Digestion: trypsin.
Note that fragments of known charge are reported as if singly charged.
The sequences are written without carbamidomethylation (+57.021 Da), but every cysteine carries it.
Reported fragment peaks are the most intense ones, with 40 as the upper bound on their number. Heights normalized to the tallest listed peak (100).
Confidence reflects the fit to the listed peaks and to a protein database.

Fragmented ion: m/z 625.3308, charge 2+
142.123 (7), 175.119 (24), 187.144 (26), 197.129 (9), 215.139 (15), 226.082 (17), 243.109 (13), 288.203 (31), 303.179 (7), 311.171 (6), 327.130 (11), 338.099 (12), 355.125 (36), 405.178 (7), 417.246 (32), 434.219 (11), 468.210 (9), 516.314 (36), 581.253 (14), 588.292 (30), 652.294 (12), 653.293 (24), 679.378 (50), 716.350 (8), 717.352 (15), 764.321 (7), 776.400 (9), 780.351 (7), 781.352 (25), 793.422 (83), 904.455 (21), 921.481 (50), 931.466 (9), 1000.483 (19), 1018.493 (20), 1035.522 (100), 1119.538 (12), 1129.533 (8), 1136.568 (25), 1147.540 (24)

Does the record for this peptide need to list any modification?
No, there is none to report.

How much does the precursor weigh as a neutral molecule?
The m/z less the proton mass (1.00728), all multiplied by 2, is 1248.647 Da.

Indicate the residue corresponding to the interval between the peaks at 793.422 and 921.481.
The distance between the peaks is 128.059, which fits the residue mass of glutamine (Q), 128.059.

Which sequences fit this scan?
LTNQNYVELR (confident, 99%)

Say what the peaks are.
175.119 [y(1)] | 288.203 [y(2)] | 417.246 [y(3)] | 516.314 [y(4)] | 679.378 [y(5)] | 793.422 [y(6)] | 921.481 [y(7)] | 1035.522 [y(8)] | 1136.568 [y(9)] | 215.139 [b(2)] | 776.400 [y(6)-NH3] | 904.455 [y(7)-NH3] | 1018.493 [y(8)-NH3] | 1119.538 [y(9)-NH3] | 197.129 [b(2)-H2O] | 311.171 [b(3)-H2O] | 187.144 [a(2)] | 243.109 [internal-NQ]

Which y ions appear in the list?
y1, y2, y3, y4, y5, y6, y7, y8 and y9.

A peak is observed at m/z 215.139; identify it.
The ion b(2) accounts for m/z 215.139: the first 2 residues (LT), charge 1+.

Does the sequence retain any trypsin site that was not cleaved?
There are none.